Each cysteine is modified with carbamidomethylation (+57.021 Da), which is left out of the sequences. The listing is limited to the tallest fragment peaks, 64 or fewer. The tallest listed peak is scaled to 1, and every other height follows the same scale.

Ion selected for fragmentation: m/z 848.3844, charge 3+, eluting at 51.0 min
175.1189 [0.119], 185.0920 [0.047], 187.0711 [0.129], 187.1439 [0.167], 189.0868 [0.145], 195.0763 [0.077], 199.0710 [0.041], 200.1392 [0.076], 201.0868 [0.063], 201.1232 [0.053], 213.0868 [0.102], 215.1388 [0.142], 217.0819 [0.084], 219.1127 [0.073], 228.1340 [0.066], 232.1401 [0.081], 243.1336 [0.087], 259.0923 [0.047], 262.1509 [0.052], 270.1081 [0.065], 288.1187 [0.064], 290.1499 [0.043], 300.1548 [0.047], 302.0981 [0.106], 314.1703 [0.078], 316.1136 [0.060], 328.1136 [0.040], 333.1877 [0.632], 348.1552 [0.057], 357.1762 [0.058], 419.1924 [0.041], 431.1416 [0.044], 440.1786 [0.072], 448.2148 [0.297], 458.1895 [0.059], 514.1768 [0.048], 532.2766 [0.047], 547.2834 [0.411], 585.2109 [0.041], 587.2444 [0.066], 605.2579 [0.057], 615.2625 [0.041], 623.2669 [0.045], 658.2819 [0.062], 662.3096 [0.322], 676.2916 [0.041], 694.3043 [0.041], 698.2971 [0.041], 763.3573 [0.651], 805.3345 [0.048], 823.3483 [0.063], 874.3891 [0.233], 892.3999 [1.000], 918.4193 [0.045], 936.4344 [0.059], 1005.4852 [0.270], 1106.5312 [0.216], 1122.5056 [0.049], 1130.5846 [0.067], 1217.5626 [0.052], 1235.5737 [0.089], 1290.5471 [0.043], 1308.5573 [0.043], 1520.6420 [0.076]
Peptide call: STN(+0.98)TAFAELADGEETIETDVDTGR
Assignment confidence: 95%
Mods: deamidation on N3
Elemental formula: C104H163N27O47
Theoretical neutral mass: 2542.1195 Da
Precursor error: +4.7 ppm
Intensity explained: 86%
Backbone bonds with an ion: 16 of 23
Taxon: Roseburia intestinalis
Order not fixed by the main ion series: S1-T2, N3-F6, A10-E13
Assignments:
175.1189	y1
187.0711	int. AD
187.1439	int. TI-CO
189.0868	b2
199.0710	int. TN(+0.98)-H2O
201.0868	int. AE
215.1388	int. TI
217.0819	int. TN(+0.98)
219.1127	int. AF
232.1401	y2
243.1336	int. EL
259.0923	int. EE
270.1081	int. N(+0.98)TA-H2O
288.1187	int. N(+0.98)TA
290.1499	int. AFA
300.1548	int. LAD
302.0981	int. DGE
314.1703	int. AEL
316.1136	int. GEE
333.1877	y3
348.1552	int. FAE
357.1762	int. LADG
419.1924	int. AFAE
431.1416	int. DGEE
448.2148	y4
458.1895	b5-H2O
547.2834	y5
605.2579	b6-H2O
623.2669	b6
662.3096	y6
676.2916	b7-H2O
694.3043	b7
763.3573	y7
805.3345	b8-H2O
823.3483	b8
874.3891	y8-H2O
892.3999	y8
918.4193	b9-H2O
936.4344	b9
1005.4852	y9
1106.5312	y10
1217.5626	y11-H2O
1235.5737	y11
1290.5471	b13-H2O
1308.5573	b13
1520.6420	b15-H2O

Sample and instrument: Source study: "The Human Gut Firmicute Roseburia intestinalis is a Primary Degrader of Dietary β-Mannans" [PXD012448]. Species of origin: Roseburia intestinalis L1-82. The study asks how the gut Firmicute Roseburia intestinalis degrades dietary β-mannans. Cultures grown on YCFA with glucose or acetylated galactoglucomannan (AcGGM) as sole carbon source were compared by label-free proteomics of gel-fractionated proteins. Recorded for this sample: strain: L1-82; genome: PRJNA30005; medium: YCFA with 0.5% acetylated galactoglucomannan; time: mid-exponential phase. The sample was digested using trypsin. Data were collected with HCD fragmentation on Q Exactive.